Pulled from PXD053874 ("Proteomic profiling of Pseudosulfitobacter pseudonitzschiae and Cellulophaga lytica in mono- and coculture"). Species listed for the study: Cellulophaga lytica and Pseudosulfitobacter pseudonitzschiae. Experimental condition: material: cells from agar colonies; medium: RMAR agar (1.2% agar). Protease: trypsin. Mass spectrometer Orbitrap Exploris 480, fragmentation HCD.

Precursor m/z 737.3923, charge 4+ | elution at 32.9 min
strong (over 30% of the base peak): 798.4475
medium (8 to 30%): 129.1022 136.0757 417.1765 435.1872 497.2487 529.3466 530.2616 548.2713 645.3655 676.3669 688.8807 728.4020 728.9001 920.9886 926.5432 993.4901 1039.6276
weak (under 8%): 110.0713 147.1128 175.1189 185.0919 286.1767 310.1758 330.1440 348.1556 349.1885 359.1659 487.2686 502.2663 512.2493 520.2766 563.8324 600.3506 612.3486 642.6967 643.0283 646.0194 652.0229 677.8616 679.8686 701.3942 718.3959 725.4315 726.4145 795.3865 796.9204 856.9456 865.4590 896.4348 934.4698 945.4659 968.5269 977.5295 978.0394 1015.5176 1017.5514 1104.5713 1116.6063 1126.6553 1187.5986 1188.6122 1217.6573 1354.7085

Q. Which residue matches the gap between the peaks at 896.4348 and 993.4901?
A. The difference is 97.0553, which corresponds to proline (P), residue mass 97.0528.

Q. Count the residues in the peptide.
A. 24 residues long.

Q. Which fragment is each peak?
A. 993.4901 y8 | 920.9886 b15 2+ | 129.1022 y1-H2O | 497.2487 y8 2+ | 136.0757 immonium Y | 1017.5514 b17-NH3 2+ | 856.9456 b14 2+ | 725.4315 b6 | 110.0713 immonium H | 1217.6573 b10 | 612.3486 b5 | 1104.5713 b9 | 968.5269 b16-H2O 2+ | 652.0229 b16 3+ | 677.8616 b11 2+ | 796.9204 y13 2+ | 978.0394 b16 2+ isotope | 310.1758 y2 | 1354.7085 b11 | 865.4590 y14 2+ | 896.4348 y7 | 487.2686 int. PFNK | 600.3506 int. PFNKI | 795.3865 y6 | 977.5295 b16 2+ | 147.1128 y1

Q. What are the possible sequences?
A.
#1 VRELNIYSEIHPFNKIPTNLEEYK (99%)